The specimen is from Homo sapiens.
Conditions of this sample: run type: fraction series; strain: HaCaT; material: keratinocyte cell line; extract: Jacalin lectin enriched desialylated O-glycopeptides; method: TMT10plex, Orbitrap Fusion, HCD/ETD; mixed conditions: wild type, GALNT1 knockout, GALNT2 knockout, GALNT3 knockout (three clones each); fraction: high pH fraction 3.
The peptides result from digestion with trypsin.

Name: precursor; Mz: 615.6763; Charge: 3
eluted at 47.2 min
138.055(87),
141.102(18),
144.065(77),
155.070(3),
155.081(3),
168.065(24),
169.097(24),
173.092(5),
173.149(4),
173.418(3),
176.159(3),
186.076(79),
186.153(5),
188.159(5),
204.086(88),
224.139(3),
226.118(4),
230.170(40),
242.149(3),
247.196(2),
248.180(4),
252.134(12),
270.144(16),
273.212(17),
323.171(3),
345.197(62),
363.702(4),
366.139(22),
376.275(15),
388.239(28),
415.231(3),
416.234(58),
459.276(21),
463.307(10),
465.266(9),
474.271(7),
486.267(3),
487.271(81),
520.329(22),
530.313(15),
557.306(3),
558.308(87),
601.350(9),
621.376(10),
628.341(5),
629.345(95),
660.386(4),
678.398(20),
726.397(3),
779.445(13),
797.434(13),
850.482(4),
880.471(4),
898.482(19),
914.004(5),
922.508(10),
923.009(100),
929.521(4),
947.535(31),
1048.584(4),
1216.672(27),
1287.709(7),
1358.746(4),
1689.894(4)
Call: (tmt)-DAAAAPATPATGTGSK(tmt)
Match probability: 99%
Monoisotopic mass: 1844.0045 Da | Share of listed intensity explained: 66% | Bonds covered: 15 of 15 | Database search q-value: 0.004 | Species: Homo sapiens | Residues the ladder does not order: none
Annotated peaks:
- internal-AP-CO, 141.10
- internal-AT-H2O, 155.08
- internal-AP, 169.10
- internal-AT, 173.09
- tag ion, 230.17
- internal-PAT-H2O, 252.13
- internal-PAT, 270.14
- b1, 345.20
- y1, 376.28
- a2, 388.24
- b2, 416.23
- a3, 459.28
- y2, 463.31
- y8-H2O++, 465.27
- y8++, 474.27
- b3, 487.27
- y3, 520.33
- a4, 530.31
- b4, 558.31
- a5, 601.35
- y4, 621.38
- b5, 629.35
- y5-H2O, 660.39
- y5, 678.40
- b6, 726.40
- y6, 779.45
- b7, 797.43
- y7, 850.48
- b8-H2O, 880.47
- b8, 898.48
- precursor++, 923.01
- y8-H2O, 929.52
- y8, 947.54
- y9, 1048.58
- y11, 1216.67
- y12, 1287.71
- y13, 1358.75